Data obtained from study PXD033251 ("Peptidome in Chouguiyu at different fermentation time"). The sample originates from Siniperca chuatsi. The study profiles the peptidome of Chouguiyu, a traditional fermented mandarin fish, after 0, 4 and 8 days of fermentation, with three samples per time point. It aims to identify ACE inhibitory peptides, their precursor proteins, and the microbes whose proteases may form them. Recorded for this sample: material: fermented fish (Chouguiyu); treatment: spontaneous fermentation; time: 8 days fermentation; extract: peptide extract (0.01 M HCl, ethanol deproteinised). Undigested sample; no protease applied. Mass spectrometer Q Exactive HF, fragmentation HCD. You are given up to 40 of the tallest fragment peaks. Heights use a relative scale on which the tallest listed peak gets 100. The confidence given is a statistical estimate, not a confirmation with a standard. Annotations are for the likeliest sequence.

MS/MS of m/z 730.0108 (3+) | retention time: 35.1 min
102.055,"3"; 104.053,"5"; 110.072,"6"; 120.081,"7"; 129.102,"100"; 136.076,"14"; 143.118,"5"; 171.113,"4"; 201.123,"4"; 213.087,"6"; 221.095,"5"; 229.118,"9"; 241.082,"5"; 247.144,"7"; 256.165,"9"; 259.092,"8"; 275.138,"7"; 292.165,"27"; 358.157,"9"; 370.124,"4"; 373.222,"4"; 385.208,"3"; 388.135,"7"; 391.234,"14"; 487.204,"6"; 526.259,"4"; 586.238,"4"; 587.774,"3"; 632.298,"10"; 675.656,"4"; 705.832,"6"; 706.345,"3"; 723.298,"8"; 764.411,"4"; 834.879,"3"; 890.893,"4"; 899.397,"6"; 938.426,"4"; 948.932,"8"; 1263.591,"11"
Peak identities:
m/z 221.095: y2 +MA
m/z 358.157: y3 +H
m/z 586.238: y5 +NN
m/z 723.298: y6 +H
m/z 938.426: y8 +SK
m/z 526.259: y9^2+ +L
m/z 1263.591: y11 +PD
m/z 632.298: y11^2+
m/z 705.832: y12^2+ +F
m/z 834.879: y14^2+ +EE
m/z 899.397: y15^2+ +E
m/z 948.932: y16^2+ +V
m/z 675.656: y17^3+ +K
m/z 292.165: b2 +YK
m/z 391.234: b3 +V
m/z 275.138: b2-17
m/z 373.222: b3-18
m/z 201.123: internal LS
m/z 213.087: internal PD
m/z 229.118: internal VE
m/z 241.082: internal EE-18
m/z 259.092: internal EE
m/z 370.124: internal EEE-18
m/z 388.135: internal EEE
m/z 487.204: internal VEEE
m/z 102.055: E immonium
m/z 104.053: M immonium
m/z 110.072: H immonium
m/z 120.081: F immonium
m/z 136.076: Y immonium
Candidate sequences:
1) YKVEEEFPDLSKHNNHMA, 99%
Modifications: none
Formula: C96H142N26O31S
Intensity explained: 61%
Source protein: creatine kinase (C7ASM1)
Protein positions: 14-31
Neutral mass: 2187.011 Da
Residues the ladder does not order: P8-D9, S11-K12, M17-A18